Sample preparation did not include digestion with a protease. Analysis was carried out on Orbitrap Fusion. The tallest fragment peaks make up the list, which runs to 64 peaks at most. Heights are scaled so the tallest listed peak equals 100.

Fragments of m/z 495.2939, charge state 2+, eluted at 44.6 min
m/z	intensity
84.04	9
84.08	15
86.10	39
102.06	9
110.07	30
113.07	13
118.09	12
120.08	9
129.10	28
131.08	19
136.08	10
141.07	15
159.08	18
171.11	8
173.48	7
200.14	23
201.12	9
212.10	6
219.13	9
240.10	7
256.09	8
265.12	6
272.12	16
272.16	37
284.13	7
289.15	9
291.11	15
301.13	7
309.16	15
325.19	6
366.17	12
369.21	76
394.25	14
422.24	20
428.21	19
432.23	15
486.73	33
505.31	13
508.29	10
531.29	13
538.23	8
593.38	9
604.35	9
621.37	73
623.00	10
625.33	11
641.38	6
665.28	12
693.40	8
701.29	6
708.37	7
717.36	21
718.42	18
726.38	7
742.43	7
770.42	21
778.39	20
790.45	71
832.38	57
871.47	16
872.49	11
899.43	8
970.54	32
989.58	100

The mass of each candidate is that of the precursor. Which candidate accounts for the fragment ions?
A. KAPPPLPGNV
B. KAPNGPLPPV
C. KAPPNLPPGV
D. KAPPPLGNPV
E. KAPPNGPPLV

Answer: C, KAPPNLPPGV. Matched b and y ions per candidate: 7 for A, 5 for B, 11 for C, 6 for D and 7 for E.

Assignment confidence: almost certain, 99%
Fragment annotation:
y1: 118.09
y3: 272.16
y4: 369.21
y7: 693.40
y8: 790.45
b2: 200.14
b4: 394.25
b5: 508.29
b6: 621.37
b7: 718.42
b9: 872.49
b6-NH3: 604.35
a6: 593.38
precursor: 989.58
PPN internal: 309.16
PNL internal: 325.19
PPNL internal: 422.24
imm(K-NH3): 84.08
imm(L/I): 86.10
Probable second peptide in the scan: GTDGEVHYL (2+, m/z 495.73): b2 159.08, y3 432.23, y4 531.29, y6 717.36, y7 832.38